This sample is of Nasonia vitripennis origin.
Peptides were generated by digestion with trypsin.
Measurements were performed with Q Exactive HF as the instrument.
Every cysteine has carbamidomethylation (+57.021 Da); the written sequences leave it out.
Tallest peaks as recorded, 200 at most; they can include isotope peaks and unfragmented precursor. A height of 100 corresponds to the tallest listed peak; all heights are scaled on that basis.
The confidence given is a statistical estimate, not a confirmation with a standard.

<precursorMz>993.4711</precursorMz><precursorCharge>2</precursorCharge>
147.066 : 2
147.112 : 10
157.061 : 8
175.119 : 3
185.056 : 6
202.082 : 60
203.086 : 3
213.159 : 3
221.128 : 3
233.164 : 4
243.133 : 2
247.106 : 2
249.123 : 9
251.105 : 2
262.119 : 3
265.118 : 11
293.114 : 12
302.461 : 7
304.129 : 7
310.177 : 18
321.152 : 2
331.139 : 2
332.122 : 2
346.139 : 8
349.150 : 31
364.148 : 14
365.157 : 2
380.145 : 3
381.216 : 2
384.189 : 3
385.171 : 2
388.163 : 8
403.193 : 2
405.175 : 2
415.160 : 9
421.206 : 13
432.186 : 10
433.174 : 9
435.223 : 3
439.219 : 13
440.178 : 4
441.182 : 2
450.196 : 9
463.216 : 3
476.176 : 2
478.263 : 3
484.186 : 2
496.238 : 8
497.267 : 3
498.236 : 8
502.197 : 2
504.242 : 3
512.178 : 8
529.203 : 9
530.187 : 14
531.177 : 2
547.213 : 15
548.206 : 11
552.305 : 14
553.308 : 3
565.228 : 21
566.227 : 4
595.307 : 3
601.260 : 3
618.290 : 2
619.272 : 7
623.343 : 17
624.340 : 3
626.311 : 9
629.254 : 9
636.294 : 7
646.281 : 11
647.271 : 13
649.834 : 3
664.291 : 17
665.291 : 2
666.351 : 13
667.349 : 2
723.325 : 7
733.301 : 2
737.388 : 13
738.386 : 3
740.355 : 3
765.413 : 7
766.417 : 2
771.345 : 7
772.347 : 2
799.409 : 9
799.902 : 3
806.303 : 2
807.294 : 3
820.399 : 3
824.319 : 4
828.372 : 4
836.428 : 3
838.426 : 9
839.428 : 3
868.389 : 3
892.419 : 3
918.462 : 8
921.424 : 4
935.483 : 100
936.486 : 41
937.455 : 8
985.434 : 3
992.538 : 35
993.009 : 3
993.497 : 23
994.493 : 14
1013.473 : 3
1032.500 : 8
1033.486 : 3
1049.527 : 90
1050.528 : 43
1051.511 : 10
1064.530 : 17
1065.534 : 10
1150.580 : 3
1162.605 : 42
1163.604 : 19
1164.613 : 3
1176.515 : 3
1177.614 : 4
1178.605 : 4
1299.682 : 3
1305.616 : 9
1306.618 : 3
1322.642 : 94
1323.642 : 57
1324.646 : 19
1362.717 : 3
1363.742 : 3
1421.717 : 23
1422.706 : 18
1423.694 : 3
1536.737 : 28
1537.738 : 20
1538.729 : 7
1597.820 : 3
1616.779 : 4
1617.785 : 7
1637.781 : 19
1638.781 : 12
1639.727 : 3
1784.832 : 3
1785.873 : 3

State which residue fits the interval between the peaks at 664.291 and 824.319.
gap=160.028; residue=cysteine (C) with carbamidomethylation; residue mass=160.031

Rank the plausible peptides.
* SNFTDVCINPTNALEYK - 99%

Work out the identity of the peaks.
y8+ (935.483) | y11+ (1322.642) | y9+ (1049.527) | b2+ (202.082) | y11+ 13C (1323.642) | y9+ 13C (1050.528) | y10+ (1162.605) | y8+ 13C (936.486) | b3+ (349.150) | y13+ (1536.737) | y12+ (1421.717) | b5+ (565.228) | y13+ 13C (1537.738) | y10+ 13C (1163.604) | y11+ 13C2 (1324.646) | y14+ (1637.781) | y2+ (310.177) | b6+ (664.291) | y5+ (623.343) | b5-H2O+ (547.213) | y4+ (552.305) | internal-FTD (364.148) | y6+ (737.388) | y3+ (439.219) | y3-H2O+ (421.206) | b6-NH3+ (647.271) | y14+ 13C (1638.781) | internal-EY (293.114) | b6-H2O+ (646.281) | internal-EY-CO (265.118) | b5-NH3+ (548.206) | y1+ (147.112) | b4-H2O+ (432.186) | y11-NH3+ (1305.616) | b4+ (450.196) | internal-PTNALE (626.311) | b4-NH3+ (433.174) | internal-FT (249.123) | y7+ (838.426) | internal-FTD-H2O (346.139) | internal-CIN (388.163) | y8-NH3+ (918.462) | y9-NH3+ (1032.500) | y13+ 13C2 (1538.729) | b2-NH3+ (185.056) | b7+ (824.319) | b5+ 13C (566.227) | internal-NF (262.119) | y7+ 13C (839.428) | b2+ 13C (203.086) | y10+ 13C2 (1164.613) | internal-FT-CO (221.128) | b7-NH3+ (807.294) | y4+ 13C (553.308) | y11-NH3+ 13C (1306.618) | internal-PTNA (384.189) | y15+ (1784.832) | internal-FTDV (463.216) | y6+ 13C (738.386) | b3-H2O+ (331.139) | b6+ 13C (665.291) | b7-H2O+ (806.303) | a3+ (321.152) | b3-NH3+ (332.122) | internal-LE (243.133)